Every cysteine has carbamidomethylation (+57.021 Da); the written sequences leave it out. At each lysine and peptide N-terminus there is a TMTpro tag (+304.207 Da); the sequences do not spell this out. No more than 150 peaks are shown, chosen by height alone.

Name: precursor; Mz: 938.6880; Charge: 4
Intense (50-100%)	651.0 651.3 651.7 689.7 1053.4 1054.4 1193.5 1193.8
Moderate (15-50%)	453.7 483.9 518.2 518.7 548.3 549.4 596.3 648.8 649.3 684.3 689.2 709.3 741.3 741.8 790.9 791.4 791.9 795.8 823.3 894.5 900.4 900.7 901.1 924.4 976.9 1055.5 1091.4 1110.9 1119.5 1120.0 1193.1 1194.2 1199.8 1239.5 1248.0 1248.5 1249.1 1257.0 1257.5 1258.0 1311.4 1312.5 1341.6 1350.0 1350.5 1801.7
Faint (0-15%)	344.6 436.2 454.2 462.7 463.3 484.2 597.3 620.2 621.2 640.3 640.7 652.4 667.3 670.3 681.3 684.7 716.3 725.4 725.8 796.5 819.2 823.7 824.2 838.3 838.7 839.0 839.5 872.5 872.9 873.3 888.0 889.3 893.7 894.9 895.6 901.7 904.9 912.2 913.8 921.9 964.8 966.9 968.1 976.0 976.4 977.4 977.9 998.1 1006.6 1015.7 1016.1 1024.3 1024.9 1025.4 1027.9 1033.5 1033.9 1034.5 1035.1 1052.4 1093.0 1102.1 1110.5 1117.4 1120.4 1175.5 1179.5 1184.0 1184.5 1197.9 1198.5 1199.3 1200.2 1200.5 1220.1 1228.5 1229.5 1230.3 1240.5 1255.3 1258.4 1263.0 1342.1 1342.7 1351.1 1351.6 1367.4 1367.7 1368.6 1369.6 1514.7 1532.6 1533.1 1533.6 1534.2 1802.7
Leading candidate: MCINTEWGAFGDDGSLEDIRTEFDREIDR
Assignment confidence: secure
Other possibilities: none close
PTMs: only the fixed ones
Elemental formula: C153[13C]7H244N42[15N]2O56S2
Calculated mass: 3750.7215 Da
Cleavages seen: 13 of 28
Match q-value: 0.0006
Order not shown by the fragments: G11-D12, G14-D24, R25-R29
Peak assignments:
  976.0 y16++
  651.0 y16+++
  1033.5 y17++
  689.7 y17+++
  1120.0 y19++
  1193.1 y20++
  795.8 y20+++
  1228.5 y21++
  1257.5 y22++
  1350.0 y23++
  900.7 y23+++
  436.2 b1
  596.3 b2
  709.3 b3
  823.3 b4
  924.4 b5
  462.7 b5++
  1053.4 b6
  1239.5 b7
  1367.7 b9
  1514.7 b10
  1801.7 b13
  1532.6 b24++
  681.3 a3
  597.3 b2 iso1
  1054.4 b6 iso1
  1240.5 b7 iso1
  1368.6 b9 iso1
  1802.7 b13 iso1

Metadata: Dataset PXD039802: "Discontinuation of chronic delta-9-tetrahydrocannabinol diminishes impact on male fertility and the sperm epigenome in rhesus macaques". The sample derives from Macaca mulatta. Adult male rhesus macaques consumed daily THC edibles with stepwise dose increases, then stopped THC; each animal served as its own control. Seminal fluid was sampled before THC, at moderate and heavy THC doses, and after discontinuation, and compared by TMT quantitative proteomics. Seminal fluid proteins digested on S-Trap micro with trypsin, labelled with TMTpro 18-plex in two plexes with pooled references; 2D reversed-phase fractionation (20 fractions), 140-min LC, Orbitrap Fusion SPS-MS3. Sample conditions: run type: fraction series; material: seminal fluid; mixed conditions: pre-THC, moderate THC, heavy THC and post-discontinuation samples plus pooled reference. Proteins were proteolysed with trypsin. Mass spectrometer: Orbitrap Fusion. Expect fragment mass errors of up to 0.5 m/z.